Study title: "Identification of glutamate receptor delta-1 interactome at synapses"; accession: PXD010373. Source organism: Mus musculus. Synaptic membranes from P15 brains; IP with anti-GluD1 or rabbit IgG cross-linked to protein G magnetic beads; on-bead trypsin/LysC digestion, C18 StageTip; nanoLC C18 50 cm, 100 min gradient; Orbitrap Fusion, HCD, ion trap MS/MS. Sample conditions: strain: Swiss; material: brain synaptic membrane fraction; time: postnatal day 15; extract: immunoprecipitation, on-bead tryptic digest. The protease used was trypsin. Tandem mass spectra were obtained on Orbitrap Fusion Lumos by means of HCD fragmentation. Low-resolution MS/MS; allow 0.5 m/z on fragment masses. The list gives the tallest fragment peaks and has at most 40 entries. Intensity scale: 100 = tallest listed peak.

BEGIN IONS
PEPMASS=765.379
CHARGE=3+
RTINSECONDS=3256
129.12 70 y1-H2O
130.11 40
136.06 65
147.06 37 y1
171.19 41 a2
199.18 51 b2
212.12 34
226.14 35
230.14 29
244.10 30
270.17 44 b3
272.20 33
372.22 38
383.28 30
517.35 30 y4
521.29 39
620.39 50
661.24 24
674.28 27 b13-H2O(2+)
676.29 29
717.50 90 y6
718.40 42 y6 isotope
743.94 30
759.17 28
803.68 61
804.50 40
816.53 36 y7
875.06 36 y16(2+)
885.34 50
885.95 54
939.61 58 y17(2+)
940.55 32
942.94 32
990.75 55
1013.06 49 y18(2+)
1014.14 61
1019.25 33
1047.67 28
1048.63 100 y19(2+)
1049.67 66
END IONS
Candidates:
#1 TPAFESAREDSSSLVAELQEK, good
Modifications: none
Chemical formula: C97H156N26O38
Calculated mass: 2293.1074 Da
Cleavages seen: 8 of 20
Protein: RB1-inducible coiled-coil protein 1 (Rb1cc1, Q9ESK9)
Species: Mus musculus
Stretches of unproven order: T1-P2, S6-L14, A16-E17, L18-E20